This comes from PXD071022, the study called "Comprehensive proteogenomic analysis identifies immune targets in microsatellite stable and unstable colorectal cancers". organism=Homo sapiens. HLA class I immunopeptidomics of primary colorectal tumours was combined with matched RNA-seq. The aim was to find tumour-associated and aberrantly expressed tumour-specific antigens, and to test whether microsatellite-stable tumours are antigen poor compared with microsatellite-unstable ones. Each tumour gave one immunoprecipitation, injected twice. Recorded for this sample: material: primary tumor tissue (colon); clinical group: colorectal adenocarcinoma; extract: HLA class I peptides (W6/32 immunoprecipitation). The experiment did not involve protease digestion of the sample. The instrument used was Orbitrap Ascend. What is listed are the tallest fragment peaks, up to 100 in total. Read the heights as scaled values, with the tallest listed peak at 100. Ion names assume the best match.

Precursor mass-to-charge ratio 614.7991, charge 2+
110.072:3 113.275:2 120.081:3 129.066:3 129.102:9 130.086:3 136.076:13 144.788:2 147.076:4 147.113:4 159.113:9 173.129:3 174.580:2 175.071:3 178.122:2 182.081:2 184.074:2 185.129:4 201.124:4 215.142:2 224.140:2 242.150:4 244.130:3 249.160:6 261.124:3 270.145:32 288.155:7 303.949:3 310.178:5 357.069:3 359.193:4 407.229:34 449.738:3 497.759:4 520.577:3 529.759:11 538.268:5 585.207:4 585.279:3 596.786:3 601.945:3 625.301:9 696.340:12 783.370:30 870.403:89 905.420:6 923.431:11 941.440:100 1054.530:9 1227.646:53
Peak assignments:
147.11 → y1 +K
310.18 → y2 +Y
407.23 → y3 +P
538.27 → y4 +M
625.30 → y5 +S
696.34 → y6 +A
783.37 → y7 +S
870.40 → y8 +S
941.44 → y9 +A
1054.53 → y10 +I
175.07 → b2 +SS
288.16 → b3 +I
359.19 → b4 +A
129.10 → y1-18
130.09 → y1-17
923.43 → y9-18
270.15 → b3-18
147.08 → a2
173.13 → SI-28 internal
185.13 → IA internal
201.12 → SI internal
261.12 → PY internal
136.08 → Imm-Y
Top hit: SSIASSASMPYK
Chance of being right: 99%
PTMs: none | Precursor error: +2.5 ppm | Share of listed intensity explained: 73% | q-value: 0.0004 | Protein: E3 ubiquitin-protein ligase UBR5 (UBR5, O95071) | Residues: 621-632 | Organism: Homo sapiens | Residues the ladder does not order: none